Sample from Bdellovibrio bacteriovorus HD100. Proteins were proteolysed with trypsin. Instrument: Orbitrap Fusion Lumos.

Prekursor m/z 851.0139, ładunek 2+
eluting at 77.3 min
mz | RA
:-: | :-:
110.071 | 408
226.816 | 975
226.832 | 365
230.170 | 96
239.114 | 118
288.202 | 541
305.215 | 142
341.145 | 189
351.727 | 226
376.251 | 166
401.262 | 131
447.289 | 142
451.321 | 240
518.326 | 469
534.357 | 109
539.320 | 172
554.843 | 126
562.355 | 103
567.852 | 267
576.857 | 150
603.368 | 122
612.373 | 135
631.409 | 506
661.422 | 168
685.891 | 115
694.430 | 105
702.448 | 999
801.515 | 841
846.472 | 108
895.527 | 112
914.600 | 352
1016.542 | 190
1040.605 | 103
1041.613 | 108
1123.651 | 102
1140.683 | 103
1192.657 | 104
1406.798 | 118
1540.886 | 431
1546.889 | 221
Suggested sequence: (+304.21)-GSIVSFINQK(+304.21)
Confidence: fairly high
Competing matches: none
Formula: C65[13C]14H131N15[15N]4O21
Precursor error: +0.8 ppm
Bonds covered: 4 of 9
Source protein: Chromosome partitioning protein ParA (B9G79_07560, A0A1Z3N7K3)
Protein positions: 2-11
Residues the ladder does not order: G1-I3, S5-F6, I7-Q9
Ion assignments:
| m/z | ion |
|---|---|
| 451.32 | y1 |
| 1040.61 | y6 |
| 562.36 | b3 |
| 661.42 | b4 |
| 895.53 | b6 |
| 534.36 | a3 |
| 305.22 | whole tag |
| 1041.61 | y6 13C |
Likely interfering peptide: (+304.21)-AAAIAVIHTAM(+15.99)PAGDVWTIDQNK(+304.21)DLR, charge 4, m/z 851.22; its peaks: y2 288.20, b2 447.29, b3 518.33, b4 631.41, b5 702.45, b6 801.52, b7 914.60, y7 1192.66, y9 1406.80